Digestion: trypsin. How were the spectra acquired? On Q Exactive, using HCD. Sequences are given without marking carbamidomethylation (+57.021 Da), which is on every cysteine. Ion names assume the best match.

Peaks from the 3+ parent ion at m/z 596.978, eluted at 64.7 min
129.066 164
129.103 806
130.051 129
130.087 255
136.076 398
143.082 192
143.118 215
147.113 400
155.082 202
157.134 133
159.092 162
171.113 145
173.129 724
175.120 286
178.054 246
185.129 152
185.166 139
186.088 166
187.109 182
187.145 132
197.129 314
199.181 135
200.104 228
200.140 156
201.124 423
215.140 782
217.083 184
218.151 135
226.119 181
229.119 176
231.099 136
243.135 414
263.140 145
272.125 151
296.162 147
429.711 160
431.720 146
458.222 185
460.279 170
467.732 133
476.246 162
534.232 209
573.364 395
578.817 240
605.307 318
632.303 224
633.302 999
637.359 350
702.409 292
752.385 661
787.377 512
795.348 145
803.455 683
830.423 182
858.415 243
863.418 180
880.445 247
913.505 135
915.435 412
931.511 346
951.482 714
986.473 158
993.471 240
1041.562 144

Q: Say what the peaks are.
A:
  129.103 y1-H2O
  130.087 y1-NH3
  147.113 y1
  186.088 int. GAG
  200.104 int. AGA
  200.140 y2-H2O
  201.124 y2-NH3
  218.151 y2
  226.119 int. PGA
  429.711 b8 2+
  458.222 b9 2+
  460.279 y4
  534.232 b4
  573.364 y5
  578.817 y12 2+
  605.307 a5
  633.302 b5
  702.409 y6
  787.377 b7
  803.455 y7
  830.423 a8
  858.415 b8
  913.505 y9-H2O
  915.435 b9
  931.511 y9
  986.473 b10
  1041.562 y11-H2O

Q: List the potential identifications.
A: {"DDRFVPGAGATEIELAK": "99%"}

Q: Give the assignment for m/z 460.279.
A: You are looking at y4 at m/z 460.279, which corresponds to the last 4 residues (ELAK), charge 1+.

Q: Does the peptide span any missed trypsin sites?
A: Cleavage did not occur after R3; the total is 1.